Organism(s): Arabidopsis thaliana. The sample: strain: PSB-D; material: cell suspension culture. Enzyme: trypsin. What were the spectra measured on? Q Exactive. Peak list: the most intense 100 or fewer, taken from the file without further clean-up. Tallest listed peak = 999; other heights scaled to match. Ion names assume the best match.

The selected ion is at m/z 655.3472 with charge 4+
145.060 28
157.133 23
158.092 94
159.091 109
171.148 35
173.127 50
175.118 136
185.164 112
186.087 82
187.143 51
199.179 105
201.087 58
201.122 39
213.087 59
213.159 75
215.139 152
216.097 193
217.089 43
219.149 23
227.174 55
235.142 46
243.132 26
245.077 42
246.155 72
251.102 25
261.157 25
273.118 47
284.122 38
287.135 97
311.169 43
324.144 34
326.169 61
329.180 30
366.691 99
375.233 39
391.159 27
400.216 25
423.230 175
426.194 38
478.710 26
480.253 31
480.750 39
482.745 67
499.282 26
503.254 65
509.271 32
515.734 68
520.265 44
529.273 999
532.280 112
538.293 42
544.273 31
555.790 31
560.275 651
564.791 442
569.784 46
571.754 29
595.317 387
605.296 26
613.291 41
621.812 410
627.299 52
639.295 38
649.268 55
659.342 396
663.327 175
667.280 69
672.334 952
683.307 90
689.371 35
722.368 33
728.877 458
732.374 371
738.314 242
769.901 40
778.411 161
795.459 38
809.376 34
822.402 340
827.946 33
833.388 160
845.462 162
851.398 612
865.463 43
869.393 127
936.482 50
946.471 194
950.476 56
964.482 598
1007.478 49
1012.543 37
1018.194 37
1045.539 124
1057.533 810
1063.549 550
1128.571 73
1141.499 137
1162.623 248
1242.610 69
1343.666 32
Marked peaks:
y1: 175.118
y3: 375.233
y4: 538.293
y5: 595.317
y6: 732.374
y6 2+: 366.691
y7: 845.462
y7 2+: 423.230
y8 2+: 480.750
y9: 1057.533
y9 2+: 529.273
y10: 1128.571
y10 2+: 564.791
y11: 1242.610
y11 2+: 621.812
y12: 1343.666
y12 2+: 672.334
y13 2+: 728.877
y14 2+: 778.411
y15 2+: 827.946
b2: 245.077
b5: 667.280
b6: 738.314
b7: 851.398
b8: 964.482
b8 2+: 482.745
b9: 1063.549
b9 2+: 532.280
b10: 1162.623
y1-NH3: 158.092
y9-H2O 2+: 520.265
y10-H2O 2+: 555.790
y12-H2O 2+: 663.327
y14-NH3 2+: 769.901
b5-H2O: 649.268
b7-H2O: 833.388
b8-H2O: 946.471
b9-H2O: 1045.539
a8: 936.482
int TV-CO: 173.127
int IV-CO: 185.164
int NA: 186.087
int IT-CO: 187.143
int LI-CO: 199.179
int TV: 201.122
int PD: 213.087
int IV: 213.159
int IT: 215.139
int TN: 216.097
int LI: 227.174
int APD: 284.122
int TNA: 287.135
int ITN-H2O: 311.169
int WH: 324.144
int PDL: 326.169
int ITN: 329.180
int ITNA: 400.216
int PDLHGY: 683.307
imm(W): 159.091
Rank 1: EDVWHALIVVITNAPDLHGYTVR
Probability correct: 0.99
PTMs: none
Elemental formula: C120H184N32O34
Monoisotopic mass: 2617.3653 Da
Mass error: -2.1 ppm
Matched intensity: 78%
Bonds covered: 18 of 22
Observed mass: 2617.360 Da